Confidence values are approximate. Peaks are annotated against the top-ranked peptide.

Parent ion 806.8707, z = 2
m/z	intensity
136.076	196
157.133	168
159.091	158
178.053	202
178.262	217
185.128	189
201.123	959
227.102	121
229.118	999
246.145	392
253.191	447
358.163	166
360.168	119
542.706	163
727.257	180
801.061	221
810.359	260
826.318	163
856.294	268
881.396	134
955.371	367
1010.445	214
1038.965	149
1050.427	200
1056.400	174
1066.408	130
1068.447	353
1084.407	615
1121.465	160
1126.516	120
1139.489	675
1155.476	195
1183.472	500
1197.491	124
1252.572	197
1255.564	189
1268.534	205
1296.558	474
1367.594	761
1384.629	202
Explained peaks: y(2) +LN at 246.145 | y(12) at 1384.629 | b(2) +VE at 229.118 | b(3) +E at 358.163 | b(9) at 1084.407 | b(9)²⁺ at 542.706 | b(10) +V at 1183.472 | b(11) +L at 1296.558 | b(12) +A at 1367.594 | a(2) at 201.123 | a(10) at 1155.476 | internal-LA-CO at 157.133 | internal-LA at 185.128
Putative peptide: VEEEDDTEHVLALN [99%]
PTMs: none
Chemical formula: C67H105N17O29
Calculated mass: 1611.7264 Da
Bond coverage: 6 of 13
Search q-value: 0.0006
From protein: Nucleoplasmin-3 (Npm3, Q9CPP0)
Organism: Mus musculus
Cleavage: one end was not made by the enzyme

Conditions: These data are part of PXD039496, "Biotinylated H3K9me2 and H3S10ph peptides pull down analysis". Taxon: Mus musculus. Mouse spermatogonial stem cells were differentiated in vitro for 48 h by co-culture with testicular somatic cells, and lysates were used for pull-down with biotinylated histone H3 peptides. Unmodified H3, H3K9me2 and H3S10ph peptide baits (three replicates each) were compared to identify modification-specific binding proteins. Recorded for this sample: strain: EGFP-SSC cell line; material: spermatogonial stem cell lysate; treatment: H3K9me2 peptide bait; time: 48 h differentiation co-culture; extract: biotin-streptavidin peptide pull-down, on-bead digest. Digestion enzyme: trypsin. Acquisition was done on Orbitrap Fusion Lumos. Fragments with a clear isotope pattern were recalculated as singly charged ions.